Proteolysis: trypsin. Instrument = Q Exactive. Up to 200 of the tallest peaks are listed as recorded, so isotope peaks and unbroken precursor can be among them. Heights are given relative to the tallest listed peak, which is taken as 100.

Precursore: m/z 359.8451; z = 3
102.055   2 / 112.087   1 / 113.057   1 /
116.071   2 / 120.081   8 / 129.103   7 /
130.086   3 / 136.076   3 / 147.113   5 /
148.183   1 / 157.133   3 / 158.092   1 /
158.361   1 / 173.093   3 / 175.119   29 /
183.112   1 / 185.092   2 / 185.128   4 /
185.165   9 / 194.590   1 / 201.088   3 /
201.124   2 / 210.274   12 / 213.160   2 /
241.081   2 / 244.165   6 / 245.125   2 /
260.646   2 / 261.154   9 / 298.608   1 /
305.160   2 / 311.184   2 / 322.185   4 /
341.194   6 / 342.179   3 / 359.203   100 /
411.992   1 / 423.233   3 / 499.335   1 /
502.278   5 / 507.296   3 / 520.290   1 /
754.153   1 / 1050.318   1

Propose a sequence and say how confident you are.
LAEEDPTFR
Reliability: 99%

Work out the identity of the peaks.
175.12 y1, 120.08 imm F, 502.28 y4-H2O, 322.19 y2, 185.13 b2, 423.23 y3, 157.13 a2, 102.06 imm E, 260.65 y4²⁺, 305.16 y2-NH3, 158.09 y1-NH3, 520.29 y4, 112.09 imm R-NH3

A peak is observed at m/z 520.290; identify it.
Assignment for m/z 520.290: y4, i.e. the last 4 residues (PTFR), charge 1+.